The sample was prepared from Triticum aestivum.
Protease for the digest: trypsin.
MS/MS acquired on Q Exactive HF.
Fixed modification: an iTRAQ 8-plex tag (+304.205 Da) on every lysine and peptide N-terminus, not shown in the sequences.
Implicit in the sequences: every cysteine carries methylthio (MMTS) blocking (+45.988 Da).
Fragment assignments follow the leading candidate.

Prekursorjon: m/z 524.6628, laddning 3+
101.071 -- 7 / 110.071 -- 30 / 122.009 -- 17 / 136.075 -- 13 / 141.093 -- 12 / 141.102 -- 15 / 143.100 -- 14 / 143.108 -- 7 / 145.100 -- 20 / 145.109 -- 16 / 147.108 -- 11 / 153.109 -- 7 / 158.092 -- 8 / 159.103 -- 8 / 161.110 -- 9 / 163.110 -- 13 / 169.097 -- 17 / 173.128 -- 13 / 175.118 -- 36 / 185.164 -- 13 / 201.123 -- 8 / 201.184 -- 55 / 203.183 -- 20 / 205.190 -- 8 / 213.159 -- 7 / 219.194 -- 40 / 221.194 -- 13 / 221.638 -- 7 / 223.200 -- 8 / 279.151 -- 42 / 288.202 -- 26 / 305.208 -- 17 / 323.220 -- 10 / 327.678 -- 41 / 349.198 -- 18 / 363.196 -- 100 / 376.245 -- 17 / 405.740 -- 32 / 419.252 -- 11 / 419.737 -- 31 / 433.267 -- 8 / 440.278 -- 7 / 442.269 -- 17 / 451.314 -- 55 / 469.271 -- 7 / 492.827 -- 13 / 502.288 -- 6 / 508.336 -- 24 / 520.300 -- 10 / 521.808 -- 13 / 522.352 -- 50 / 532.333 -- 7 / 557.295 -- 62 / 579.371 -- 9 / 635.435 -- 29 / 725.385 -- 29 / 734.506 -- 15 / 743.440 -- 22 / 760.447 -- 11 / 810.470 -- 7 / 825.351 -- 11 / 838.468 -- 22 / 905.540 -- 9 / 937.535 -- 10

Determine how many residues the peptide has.
Its length is 9 residues.

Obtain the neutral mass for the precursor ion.
1570.967 Da, calculated as (m/z − 1.00728) × 3.

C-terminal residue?
Lysine, written K.

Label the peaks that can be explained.
451.314 (y1 +K), 522.352 (y2 +A), 635.435 (y3 +L), 734.506 (y4 +V), 508.336 (y7++ +PAI), 442.269 (b1 +H), 221.638 (b1++), 557.295 (b2 +D), 279.151 (b2++), 327.678 (b3++ +P), 725.385 (b4 +A), 363.196 (b4++), 838.468 (b5 +I), 419.737 (b5++), 937.535 (b6 +V), 469.271 (b6++), 810.470 (a5), 141.102 (int(PA-CO)), 169.097 (int(PA)), 185.164 (int(IV-CO)), 213.159 (int(IV)), 110.071 (immonium H), 305.208 (tag ion)

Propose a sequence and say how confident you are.
HDPAIVLAK
Probability correct: 99%

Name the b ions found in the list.
b1, b2, b3, b4, b5 and b6.